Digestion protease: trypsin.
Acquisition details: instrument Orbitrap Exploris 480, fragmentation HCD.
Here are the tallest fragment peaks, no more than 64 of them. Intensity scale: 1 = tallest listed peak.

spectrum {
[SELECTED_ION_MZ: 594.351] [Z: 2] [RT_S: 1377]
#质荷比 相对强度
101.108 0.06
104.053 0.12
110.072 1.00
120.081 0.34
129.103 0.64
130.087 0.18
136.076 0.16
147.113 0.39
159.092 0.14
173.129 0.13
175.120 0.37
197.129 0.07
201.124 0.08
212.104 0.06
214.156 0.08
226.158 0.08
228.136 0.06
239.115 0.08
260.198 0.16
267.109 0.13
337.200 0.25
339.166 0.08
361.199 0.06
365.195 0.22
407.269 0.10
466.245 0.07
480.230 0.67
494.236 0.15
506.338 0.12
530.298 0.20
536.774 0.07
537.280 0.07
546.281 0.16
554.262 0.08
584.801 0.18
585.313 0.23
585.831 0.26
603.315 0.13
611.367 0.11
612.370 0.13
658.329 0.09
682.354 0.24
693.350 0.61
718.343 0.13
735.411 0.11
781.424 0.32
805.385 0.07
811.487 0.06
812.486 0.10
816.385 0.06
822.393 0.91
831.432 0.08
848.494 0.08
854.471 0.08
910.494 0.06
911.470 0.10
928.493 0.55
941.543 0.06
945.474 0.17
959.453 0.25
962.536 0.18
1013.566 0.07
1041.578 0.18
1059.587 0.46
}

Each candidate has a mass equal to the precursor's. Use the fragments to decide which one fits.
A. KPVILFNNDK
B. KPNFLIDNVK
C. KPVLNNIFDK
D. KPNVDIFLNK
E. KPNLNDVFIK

Candidate E: KPNLNDVFIK. Matched ions (b and y): 6 for A, 7 for B, 6 for C, 7 for D and 14 for E.

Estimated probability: 90%
Interpreted peaks:
mz,ion
101.11,a1
120.08,immonium F
129.10,y1-H2O
130.09,y1-NH3
147.11,y1
226.16,b2
260.20,y2
407.27,y3
506.34,y4
530.30,y9^2
554.26,internal PNLND
585.83,parent-NH3^2
682.35,b6
735.41,y6
781.42,b7
848.49,y7
911.47,b8-NH3
928.49,b8
962.54,y8
1041.58,b9
1059.59,y9